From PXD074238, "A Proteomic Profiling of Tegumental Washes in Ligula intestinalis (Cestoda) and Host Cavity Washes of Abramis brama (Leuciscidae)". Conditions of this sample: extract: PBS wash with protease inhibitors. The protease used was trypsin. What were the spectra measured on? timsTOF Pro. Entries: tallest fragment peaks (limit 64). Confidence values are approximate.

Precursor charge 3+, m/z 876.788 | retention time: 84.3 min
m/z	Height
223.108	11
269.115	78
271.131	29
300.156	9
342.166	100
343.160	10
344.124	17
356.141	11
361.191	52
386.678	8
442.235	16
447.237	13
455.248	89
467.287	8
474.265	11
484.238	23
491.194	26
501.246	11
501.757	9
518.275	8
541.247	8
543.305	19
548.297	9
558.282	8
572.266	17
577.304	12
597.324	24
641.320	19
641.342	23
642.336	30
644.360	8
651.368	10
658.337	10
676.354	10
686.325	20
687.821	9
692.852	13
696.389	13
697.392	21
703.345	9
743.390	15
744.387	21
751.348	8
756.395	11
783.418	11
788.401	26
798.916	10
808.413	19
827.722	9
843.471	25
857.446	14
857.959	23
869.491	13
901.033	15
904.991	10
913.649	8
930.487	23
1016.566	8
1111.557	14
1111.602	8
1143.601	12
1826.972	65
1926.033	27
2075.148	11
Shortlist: {"VINDNFVIVEGLMS(+27.99)TVHAITATQK": "25%", "VINDNFVIVEGLMST(+27.99)VHAITATQK": "10%"}
The peaks do not settle the modification site.
Precursor neutral mass: 2627.342 Da
Fragment annotation (first sequence): b4 (442.24), y5 (548.30), y6-NH3 (644.36), y12^2 (658.34), b6-NH3 (686.33), b6 (703.35), y14^2 (743.39), y15-H2O^2 (798.92), y16^2 (857.45), y8 (869.49), y17-H2O^2 (904.99), b10 (1143.60), y17 (1826.97), y18 (1926.03)